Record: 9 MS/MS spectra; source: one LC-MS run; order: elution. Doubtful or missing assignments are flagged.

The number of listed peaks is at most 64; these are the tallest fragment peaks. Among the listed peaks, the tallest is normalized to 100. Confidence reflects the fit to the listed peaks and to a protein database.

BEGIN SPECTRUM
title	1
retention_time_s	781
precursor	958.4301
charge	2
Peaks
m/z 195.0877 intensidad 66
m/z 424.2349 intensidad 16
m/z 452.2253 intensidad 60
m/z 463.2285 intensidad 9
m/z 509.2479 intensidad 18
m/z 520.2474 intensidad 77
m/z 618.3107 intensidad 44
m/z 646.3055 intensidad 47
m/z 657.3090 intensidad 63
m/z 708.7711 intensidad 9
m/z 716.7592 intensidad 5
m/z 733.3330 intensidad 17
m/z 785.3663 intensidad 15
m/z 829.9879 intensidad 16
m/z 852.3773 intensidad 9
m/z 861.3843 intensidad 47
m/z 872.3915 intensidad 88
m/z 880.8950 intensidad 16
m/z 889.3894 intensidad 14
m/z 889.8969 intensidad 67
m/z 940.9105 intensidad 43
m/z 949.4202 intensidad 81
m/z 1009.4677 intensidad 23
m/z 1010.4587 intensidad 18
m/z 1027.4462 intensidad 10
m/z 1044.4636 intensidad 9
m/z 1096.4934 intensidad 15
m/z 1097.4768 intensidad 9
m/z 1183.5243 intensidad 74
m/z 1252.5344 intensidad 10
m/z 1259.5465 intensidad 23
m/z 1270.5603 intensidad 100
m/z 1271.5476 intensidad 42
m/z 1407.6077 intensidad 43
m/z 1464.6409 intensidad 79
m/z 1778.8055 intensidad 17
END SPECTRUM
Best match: HGSGLGHSSSHSQHGSGSGR (moderate)
Ions assigned:
195.0877,b2
452.2253,b5
463.2285,y5
509.2479,b6
520.2474,y6
618.3107,a7
646.3055,b7
657.3090,y7
733.3330,b8
785.3663,y8
852.3773,y18-H2O 2+
861.3843,y18 2+
872.3915,y9
880.8950,y19-H2O 2+
889.3894,b10-H2O
889.8969,y19 2+
949.4202,precursor-H2O 2+
1009.4677,y10
1044.4636,b11
1096.4934,y11
1183.5243,y12
1252.5344,y13-H2O
1259.5465,b13
1270.5603,y13
1407.6077,y14
1464.6409,y15
1778.8055,y19

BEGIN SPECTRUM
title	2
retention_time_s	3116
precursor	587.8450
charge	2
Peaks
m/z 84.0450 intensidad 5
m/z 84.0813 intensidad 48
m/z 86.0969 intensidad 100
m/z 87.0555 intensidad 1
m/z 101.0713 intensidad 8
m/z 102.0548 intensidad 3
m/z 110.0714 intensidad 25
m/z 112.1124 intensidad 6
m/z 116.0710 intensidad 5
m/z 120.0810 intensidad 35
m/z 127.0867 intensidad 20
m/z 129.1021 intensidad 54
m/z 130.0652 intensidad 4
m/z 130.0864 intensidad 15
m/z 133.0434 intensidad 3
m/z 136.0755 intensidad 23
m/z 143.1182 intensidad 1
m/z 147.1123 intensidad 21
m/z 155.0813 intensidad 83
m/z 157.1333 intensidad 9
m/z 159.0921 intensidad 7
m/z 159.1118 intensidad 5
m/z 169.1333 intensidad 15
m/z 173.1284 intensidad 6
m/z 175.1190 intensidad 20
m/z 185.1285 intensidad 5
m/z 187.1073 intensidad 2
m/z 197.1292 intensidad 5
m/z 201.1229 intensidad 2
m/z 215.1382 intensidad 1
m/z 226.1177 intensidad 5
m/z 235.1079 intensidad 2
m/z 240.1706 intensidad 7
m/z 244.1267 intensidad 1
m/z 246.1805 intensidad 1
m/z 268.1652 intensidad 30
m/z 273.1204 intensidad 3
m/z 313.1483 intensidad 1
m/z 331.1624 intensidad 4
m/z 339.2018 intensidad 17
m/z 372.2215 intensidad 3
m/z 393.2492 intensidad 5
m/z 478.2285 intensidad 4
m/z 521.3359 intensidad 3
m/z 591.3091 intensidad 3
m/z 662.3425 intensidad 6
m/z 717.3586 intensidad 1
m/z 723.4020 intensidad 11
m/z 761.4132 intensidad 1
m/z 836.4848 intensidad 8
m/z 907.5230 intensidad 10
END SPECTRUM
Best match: [Delta:H(2)C(2)]-AGIALSDKFVK (high)
Error: -0.3 ppm
Bonds covered: 7 of 10
Ions assigned:
84.0813,immonium K-NH3
86.0969,immonium L/I
120.0810,immonium F
127.0867,a2
129.1021,y1-H2O
130.0864,y1-NH3
147.1123,y1
155.0813,b2
157.1333,int IA-CO
173.1284,int LS-CO
185.1285,int IA
201.1229,int LS
240.1706,a3
244.1267,int DK
246.1805,y2
268.1652,b3
313.1483,int SDK-H2O
331.1624,int SDK
339.2018,b4
393.2492,y3
478.2285,int SDKF
723.4020,y6
836.4848,y7
907.5230,y8

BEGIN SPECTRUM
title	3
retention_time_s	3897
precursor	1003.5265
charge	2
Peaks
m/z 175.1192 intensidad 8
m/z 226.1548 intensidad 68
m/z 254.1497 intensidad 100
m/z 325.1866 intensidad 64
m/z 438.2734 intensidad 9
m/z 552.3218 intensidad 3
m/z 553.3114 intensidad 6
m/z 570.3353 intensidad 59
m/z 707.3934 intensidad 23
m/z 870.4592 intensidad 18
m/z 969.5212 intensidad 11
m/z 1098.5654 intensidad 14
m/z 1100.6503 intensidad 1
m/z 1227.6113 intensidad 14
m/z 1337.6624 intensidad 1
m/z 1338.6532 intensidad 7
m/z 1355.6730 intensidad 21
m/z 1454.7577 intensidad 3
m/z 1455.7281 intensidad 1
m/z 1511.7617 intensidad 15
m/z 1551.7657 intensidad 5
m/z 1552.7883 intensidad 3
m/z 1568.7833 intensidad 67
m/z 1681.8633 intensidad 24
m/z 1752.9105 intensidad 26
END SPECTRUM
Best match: [Delta:H(2)C(2)]-NIAIGGVQEEVYHPNALR (high)
Error: +0.2 ppm
Bonds covered: 13 of 17
Ions assigned:
175.1192,y1
226.1548,a2
254.1497,b2
325.1866,b3
438.2734,b4
552.3218,b6
553.3114,y5-NH3
570.3353,y5
707.3934,y6
870.4592,y7
969.5212,y8
1098.5654,y9
1227.6113,y10
1337.6624,y11-H2O
1338.6532,y11-NH3
1355.6730,y11
1454.7577,y12
1511.7617,y13
1551.7657,y14-NH3
1568.7833,y14
1681.8633,y15
1752.9105,y16

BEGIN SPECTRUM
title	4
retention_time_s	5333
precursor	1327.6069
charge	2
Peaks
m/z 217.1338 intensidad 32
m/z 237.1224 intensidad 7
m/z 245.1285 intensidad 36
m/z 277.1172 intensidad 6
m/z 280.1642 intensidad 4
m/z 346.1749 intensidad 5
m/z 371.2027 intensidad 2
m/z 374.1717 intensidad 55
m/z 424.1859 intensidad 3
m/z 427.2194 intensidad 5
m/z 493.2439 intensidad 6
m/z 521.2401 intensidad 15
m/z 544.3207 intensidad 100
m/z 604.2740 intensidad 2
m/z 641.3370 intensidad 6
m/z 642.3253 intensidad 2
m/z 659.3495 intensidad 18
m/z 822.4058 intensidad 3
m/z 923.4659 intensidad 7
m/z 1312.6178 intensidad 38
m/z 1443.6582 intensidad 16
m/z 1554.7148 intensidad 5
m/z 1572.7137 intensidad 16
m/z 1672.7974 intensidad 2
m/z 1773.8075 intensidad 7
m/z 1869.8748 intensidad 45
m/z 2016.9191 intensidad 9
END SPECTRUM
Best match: TYPFEFPTVEMPYETYN[Deamidated]GVNVR (high)
Error: -2.0 ppm
Bonds covered: 9 of 21
Ions assigned:
217.1338,int PF-CO
237.1224,a2
245.1285,int PF
277.1172,int FE
346.1749,int FPT
371.2027,y3-NH3
374.1717,int PFE
424.1859,int FEF
427.2194,int PTVE
521.2401,int PFEF
544.3207,y5
642.3253,y6-NH3
659.3495,y6
822.4058,y7
923.4659,y8
1312.6178,y11
1443.6582,y12
1554.7148,y13-H2O
1572.7137,y13
1869.8748,y16
2016.9191,y17

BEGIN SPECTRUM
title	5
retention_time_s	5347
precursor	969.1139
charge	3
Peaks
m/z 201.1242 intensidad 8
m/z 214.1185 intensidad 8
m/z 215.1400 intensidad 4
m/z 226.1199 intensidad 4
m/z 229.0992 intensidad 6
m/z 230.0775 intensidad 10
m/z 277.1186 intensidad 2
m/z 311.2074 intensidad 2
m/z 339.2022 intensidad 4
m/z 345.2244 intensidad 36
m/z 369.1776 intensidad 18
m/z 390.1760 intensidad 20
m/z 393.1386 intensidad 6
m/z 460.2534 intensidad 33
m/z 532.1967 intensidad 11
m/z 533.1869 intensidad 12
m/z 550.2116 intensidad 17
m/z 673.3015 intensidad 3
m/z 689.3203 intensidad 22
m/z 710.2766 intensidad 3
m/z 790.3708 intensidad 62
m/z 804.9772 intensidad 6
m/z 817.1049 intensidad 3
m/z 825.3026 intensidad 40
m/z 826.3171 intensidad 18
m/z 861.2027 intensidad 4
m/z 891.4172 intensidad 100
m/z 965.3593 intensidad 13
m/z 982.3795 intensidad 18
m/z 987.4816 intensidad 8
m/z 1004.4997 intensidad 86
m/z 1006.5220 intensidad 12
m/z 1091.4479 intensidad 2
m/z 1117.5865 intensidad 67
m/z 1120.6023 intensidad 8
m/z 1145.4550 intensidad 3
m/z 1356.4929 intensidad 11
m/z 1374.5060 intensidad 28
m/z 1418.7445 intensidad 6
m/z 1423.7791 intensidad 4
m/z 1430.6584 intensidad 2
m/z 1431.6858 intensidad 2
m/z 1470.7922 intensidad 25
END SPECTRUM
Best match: QFNC[Carbamidomethyl]PN[Deamidated]GYYNDLSTLLLTTNDDAVR (high)
Error: -1.3 ppm
Bonds covered: 12 of 24
Ions assigned:
201.1242,int LS
215.1400,int TL
230.0775,int ND
345.2244,y3
390.1760,b3
393.1386,int YND
460.2534,y4
532.1967,b4-H2O
533.1869,b4-NH3
550.2116,b4
689.3203,y6
710.2766,int PN[Deamidated]GYYN
790.3708,y7
891.4172,y8
965.3593,b8-NH3
982.3795,b8
987.4816,y9-NH3
1004.4997,y9
1117.5865,y10
1356.4929,b11-H2O
1374.5060,b11
1418.7445,y13

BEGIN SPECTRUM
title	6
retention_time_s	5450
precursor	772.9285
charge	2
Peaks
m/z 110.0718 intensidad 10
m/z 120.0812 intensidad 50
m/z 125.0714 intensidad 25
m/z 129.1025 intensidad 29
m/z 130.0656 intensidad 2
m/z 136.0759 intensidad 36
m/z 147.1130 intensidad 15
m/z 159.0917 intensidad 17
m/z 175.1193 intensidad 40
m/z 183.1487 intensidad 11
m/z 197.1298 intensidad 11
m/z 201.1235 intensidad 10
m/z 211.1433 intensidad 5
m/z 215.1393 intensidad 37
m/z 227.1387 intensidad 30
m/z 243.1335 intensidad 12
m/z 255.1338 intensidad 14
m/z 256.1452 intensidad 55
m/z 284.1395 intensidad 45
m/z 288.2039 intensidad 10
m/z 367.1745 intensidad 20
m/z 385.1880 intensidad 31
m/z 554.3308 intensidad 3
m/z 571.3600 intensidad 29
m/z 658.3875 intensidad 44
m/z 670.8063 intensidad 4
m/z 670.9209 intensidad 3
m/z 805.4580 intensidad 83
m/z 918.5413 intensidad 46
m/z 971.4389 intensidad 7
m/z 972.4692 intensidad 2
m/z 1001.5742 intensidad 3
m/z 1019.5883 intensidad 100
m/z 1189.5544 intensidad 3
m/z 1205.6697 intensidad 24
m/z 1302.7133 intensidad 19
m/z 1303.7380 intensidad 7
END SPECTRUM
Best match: ELPWTLFSPSVIR (very high)
Error: +1.7 ppm
Bonds covered: 9 of 12
Ions assigned:
120.0812,immonium F
159.0917,immonium W
175.1193,y1
183.1487,int LP-CO
211.1433,int LP
215.1393,a2
243.1335,b2
256.1452,int PW-CO
284.1395,int PW
288.2039,y2
367.1745,int PWT-H2O
385.1880,int PWT
554.3308,y5-NH3
571.3600,y5
658.3875,y6
805.4580,y7
918.5413,y8
1001.5742,y9-H2O
1019.5883,y9
1205.6697,y10
1302.7133,y11

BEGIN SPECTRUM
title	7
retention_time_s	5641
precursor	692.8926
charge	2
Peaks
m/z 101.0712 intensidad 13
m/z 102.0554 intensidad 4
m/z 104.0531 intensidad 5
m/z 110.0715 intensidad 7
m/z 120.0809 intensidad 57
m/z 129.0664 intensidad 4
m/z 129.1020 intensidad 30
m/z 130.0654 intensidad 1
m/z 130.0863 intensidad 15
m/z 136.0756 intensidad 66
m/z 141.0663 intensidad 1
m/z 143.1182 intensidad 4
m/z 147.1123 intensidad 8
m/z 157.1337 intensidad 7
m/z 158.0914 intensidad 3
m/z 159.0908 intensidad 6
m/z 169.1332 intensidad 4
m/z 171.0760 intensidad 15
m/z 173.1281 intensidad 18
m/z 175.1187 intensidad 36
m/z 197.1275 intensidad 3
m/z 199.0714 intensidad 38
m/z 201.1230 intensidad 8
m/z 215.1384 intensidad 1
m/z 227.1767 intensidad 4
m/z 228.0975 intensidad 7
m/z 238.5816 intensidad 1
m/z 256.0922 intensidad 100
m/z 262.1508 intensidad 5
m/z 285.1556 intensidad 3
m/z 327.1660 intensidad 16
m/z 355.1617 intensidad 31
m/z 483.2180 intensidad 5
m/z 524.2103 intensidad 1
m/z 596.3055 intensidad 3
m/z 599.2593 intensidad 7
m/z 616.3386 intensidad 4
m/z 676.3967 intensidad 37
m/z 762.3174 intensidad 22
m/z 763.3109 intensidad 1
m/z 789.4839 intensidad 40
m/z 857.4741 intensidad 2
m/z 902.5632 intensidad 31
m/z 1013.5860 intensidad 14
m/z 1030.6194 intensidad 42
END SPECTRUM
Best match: [Delta:H(2)C(2)]-DGGVQLLSTLLSR (high)
Error: -1.1 ppm
Bonds covered: 8 of 12
Ions assigned:
101.0712,immonium Q
158.0914,y1-NH3
171.0760,a2
173.1281,int LS-CO
175.1187,y1
197.1275,int TL-H2O
199.0714,b2
201.1230,int LS
215.1384,int TL
227.1767,int LL
228.0975,a3
256.0922,b3
262.1508,y2
285.1556,int GVQ
327.1660,a4
355.1617,b4
483.2180,b5
596.3055,b6
676.3967,y6
789.4839,y7
902.5632,y8
1013.5860,y9-NH3
1030.6194,y9

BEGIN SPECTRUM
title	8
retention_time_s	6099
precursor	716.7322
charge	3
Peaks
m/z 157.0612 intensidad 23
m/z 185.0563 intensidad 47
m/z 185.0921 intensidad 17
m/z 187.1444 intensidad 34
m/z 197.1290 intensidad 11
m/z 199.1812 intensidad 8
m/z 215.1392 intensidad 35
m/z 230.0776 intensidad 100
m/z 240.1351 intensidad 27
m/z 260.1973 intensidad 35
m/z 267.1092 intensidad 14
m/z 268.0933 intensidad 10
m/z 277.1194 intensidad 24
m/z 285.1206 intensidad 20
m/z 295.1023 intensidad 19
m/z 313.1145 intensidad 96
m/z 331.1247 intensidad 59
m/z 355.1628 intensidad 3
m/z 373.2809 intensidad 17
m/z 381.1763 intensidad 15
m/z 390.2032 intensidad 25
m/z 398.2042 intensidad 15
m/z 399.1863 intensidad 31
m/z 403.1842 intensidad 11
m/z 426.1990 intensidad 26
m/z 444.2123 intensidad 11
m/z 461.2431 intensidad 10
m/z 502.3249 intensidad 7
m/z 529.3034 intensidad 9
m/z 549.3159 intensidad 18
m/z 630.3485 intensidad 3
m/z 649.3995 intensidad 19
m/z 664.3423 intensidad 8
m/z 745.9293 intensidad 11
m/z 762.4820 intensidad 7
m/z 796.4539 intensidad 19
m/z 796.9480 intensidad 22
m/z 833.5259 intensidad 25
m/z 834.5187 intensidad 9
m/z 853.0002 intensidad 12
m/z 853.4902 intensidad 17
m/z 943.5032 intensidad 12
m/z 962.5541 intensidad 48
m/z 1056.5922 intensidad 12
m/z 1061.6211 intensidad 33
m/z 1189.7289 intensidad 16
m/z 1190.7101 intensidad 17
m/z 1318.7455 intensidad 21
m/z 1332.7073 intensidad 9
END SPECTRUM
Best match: N[Deamidated]NTLITTAEKVEALFELIK (low); alternatively NN[Deamidated]TLITTAEKVEALFELIK (low)
These differ only in where the modification sits.
Ions assigned (first sequence):
187.1444,y3 2+
197.1290,int TL-H2O
215.1392,int TL
230.0776,b2
260.1973,y2
277.1194,int FE
313.1145,b3-H2O
331.1247,b3
373.2809,y3
390.2032,int LFE
403.1842,int TTAE
426.1990,b4-H2O
444.2123,b4
461.2431,int EALF
502.3249,y4
649.3995,y5
745.9293,y13 2+
762.4820,y6
796.4539,y14 2+
833.5259,y7
853.0002,y15 2+
962.5541,y8
1061.6211,y9
1189.7289,y10
1318.7455,y11

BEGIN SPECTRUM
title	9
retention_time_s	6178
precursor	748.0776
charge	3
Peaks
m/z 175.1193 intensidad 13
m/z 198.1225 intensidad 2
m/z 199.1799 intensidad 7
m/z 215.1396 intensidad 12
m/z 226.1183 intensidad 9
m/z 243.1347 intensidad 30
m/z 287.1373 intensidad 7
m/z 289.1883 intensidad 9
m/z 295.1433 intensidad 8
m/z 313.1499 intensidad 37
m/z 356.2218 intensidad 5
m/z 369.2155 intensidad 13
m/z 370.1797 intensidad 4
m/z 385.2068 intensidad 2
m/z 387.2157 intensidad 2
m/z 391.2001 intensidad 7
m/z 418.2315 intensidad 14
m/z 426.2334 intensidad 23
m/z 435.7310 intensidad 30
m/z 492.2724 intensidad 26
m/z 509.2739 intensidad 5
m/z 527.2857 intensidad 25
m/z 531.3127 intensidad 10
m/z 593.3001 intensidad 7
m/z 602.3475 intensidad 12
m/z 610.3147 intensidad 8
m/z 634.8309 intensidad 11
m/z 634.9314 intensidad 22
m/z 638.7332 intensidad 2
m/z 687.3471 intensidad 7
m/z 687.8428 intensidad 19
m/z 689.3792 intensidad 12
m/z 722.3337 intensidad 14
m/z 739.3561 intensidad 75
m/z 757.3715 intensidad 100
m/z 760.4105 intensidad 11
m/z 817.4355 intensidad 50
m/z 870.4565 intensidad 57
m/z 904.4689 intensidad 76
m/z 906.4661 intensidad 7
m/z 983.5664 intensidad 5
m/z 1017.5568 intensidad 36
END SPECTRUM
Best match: [Delta:H(2)C(2)]-QASITTELIEIISGASALEAAK (high)
Error: +0.3 ppm
Bonds covered: 15 of 21
Ions assigned:
198.1225,a2
215.1396,int IT
226.1183,b2
243.1347,int EL
289.1883,y3
295.1433,b3-H2O
313.1499,b3
385.2068,int ALEA
418.2315,y4
426.2334,b4
509.2739,y11 2+
527.2857,b5
531.3127,y5
602.3475,y6
610.3147,b6-H2O
689.3792,y7
739.3561,b7-H2O
757.3715,b7
760.4105,y8
817.4355,y9
870.4565,b8
904.4689,y10
1017.5568,y11

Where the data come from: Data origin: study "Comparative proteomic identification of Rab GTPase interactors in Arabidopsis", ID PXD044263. This sample is of Arabidopsis thaliana origin. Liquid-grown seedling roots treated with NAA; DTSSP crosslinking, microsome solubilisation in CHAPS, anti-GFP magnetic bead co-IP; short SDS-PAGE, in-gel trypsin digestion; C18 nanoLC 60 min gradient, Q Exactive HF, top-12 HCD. Recorded for this sample: strain: Col-0; material: roots; treatment: naphthyl acetic acid; dose: 5 µM; time: 3 days after treatment (17 days growth); medium: 0.3x Murashige and Skoog, 1% sucrose, liquid; extract: anti-GFP co-immunoprecipitation of crosslinked microsomes. Proteins were subjected to digestion with trypsin.